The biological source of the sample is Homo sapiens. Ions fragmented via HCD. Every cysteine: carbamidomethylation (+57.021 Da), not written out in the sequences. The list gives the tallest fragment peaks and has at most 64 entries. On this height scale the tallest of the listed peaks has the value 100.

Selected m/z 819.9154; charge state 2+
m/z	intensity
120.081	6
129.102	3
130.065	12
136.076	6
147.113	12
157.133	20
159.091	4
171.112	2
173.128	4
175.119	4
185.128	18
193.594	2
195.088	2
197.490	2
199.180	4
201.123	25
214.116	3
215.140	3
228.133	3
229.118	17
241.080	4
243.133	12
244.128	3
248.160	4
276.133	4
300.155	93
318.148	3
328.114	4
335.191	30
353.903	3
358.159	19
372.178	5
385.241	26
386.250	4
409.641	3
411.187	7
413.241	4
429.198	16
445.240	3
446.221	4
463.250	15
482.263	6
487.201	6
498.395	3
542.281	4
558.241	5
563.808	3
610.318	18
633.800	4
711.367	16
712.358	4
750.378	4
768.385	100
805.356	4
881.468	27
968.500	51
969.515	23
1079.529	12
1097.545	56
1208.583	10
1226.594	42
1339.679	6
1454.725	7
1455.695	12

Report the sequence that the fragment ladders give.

Precursor: m/z 819.9154; charge: 2+; neutral mass: 1637.816 Da.

Starting from water plus a proton (19.018), the y series reads from the C-terminus:
y1 147.113: +128.095 = K
y2 248.160: +101.047 = T
y3 335.191: +87.031 = S
y4 463.250: +128.059 = Q
y5 610.318: +147.068 = F
y6 711.367: +101.049 = T
y7 768.385: +57.018 = G
y8 881.468: +113.083 = L/I
y9 968.500: +87.032 = S
y10 1097.545: +129.045 = E
y11 1226.594: +129.049 = E
y12 1339.679: +113.085 = L/I
Going from the last y ion to the whole peptide (MH+): 299.14 = a gap that may be L/I + W (this step gives no order)

In the b series, reading runs from the N-terminus and begins at a proton (1.007):
b2 185.128: +184.121 = a gap that may be A + L/I (this step gives no order)
b3 300.155: +115.027 = D
b4 413.241: +113.086 = L/I
b5 542.281: +129.040 = E

Sequence with mass gaps: [184.121]DLEESLGTFQSTK. L is written for L/I.

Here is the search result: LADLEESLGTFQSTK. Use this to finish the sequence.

184.121: LA, 184.121 by calculation
Total: 1637.815 Da calculated, 1637.816 Da from the precursor.

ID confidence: 0.99
Peak annotations:
ion	m/z
y1+ +K	147.113
y2+ +T	248.160
y3+ +S	335.191
y4+ +Q	463.250
y5+ +F	610.318
y6+ +T	711.367
y7+ +G	768.385
y8+ +L	881.468
y9+ +S	968.500
y10+ +E	1097.545
y11+ +E	1226.594
y12+ +L	1339.679
b2+ +LA	185.128
b3+ +D	300.155
b4+ +L	413.241
b5+ +E	542.281
y1-H2O+	129.102
y4-H2O+	445.240
y4-NH3+	446.221
y7-H2O+	750.378
y10-H2O+	1079.529
y11-H2O+	1208.583
a2+	157.133
a4+	385.241
LG internal	171.112
SL-CO internal	173.128
SL internal	201.123
LE-CO internal	215.140
DL internal	229.118
LE internal	243.133
FQ internal	276.133
DLE internal	358.159
LEE internal	372.178
ADLE internal	429.198
DLEE internal	487.201
immonium F	120.081